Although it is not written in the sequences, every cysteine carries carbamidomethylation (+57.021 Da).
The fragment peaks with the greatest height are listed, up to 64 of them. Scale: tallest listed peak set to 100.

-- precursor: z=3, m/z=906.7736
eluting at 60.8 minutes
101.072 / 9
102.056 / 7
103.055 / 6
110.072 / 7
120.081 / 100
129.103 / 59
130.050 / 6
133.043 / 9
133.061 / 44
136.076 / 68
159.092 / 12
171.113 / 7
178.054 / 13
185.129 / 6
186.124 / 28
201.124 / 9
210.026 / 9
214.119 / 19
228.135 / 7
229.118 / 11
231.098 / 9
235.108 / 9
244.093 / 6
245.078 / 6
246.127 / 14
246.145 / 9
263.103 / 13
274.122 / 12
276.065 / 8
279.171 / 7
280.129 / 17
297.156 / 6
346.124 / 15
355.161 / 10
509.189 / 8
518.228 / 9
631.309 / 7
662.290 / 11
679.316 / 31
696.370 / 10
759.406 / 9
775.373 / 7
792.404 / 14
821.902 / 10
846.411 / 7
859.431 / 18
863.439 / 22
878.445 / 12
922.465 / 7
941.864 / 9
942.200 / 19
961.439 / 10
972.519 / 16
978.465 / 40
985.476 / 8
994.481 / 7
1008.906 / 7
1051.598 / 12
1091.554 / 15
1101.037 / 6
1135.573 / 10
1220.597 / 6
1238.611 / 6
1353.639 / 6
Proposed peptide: NVKPEQYLYTEDFLDAIRDQFN (confident, 99%)
Mods: none
Formula: C123H180N30O40
Monoisotopic mass: 2717.2973 Da
Precursor error: +0.6 ppm
Share of listed intensity explained: 67%
Cleavages seen: 14 of 21
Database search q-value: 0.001
Neutral mass: 2717.299 Da
Termini: one end was not made by the enzyme
Order taken from the database: N1-V2, K3-Q6, T10-E11, R18-Q20
Matched peaks: {"101.072": "imm Q", "102.056": "imm E", "120.081": "imm F", "133.061": "y1", "136.076": "imm Y", "185.129": "int. AI", "186.124": "a2", "201.124": "int. LD-CO", "214.119": "b2", "229.118": "int. LD", "231.098": "int. TE", "244.093": "int. DQ", "245.078": "int. ED", "263.103": "y2-NH3", "280.129": "y2", "346.124": "int. TED", "355.161": "int. PEQ", "509.189": "int. YTED", "518.228": "int. PEQY", "631.309": "int. PEQYL", "662.290": "y5-NH3", "679.316": "y5", "696.370": "b6", "775.373": "y6-NH3", "792.404": "y6", "846.411": "y7-NH3", "859.431": "b7", "863.439": "y7", "961.439": "y8-NH3", "972.519": "b8", "978.465": "y8", "1091.554": "y9", "1135.573": "b9", "1220.597": "y10-H2O", "1238.611": "y10", "1353.639": "y11"}

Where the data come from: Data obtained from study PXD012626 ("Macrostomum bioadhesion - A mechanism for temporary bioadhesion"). This one is from Macrostomum lignano. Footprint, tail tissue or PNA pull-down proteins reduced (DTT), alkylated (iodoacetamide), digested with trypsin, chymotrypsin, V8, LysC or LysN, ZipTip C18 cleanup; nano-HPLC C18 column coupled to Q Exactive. Sample details: strain: DV1; material: tail tissue; extract: deglycosylated. Protein cleavage by Lys-N. The fragmentation method was HCD, and the measurements were made on Q Exactive.